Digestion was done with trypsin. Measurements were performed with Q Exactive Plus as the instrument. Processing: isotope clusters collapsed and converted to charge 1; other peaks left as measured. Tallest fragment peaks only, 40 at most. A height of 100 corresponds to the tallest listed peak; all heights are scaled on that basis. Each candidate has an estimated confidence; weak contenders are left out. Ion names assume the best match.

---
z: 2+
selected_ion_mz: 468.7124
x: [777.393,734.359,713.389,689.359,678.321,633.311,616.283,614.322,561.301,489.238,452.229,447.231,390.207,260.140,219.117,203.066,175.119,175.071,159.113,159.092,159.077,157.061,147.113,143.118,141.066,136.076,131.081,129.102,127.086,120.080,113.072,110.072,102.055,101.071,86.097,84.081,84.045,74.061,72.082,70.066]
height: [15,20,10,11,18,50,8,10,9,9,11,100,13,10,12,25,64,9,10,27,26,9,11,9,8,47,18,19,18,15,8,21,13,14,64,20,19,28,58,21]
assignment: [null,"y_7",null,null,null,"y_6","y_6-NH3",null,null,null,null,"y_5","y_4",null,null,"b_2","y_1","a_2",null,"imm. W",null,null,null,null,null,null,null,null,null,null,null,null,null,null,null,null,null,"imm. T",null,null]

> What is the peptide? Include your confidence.
SDTWGGSAR
Estimated confidence: almost certain

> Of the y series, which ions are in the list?
y1, y4, y5, y6 and y7.

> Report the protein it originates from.
Elongation factor Tu (tufA, P09591), residues 37 to 45.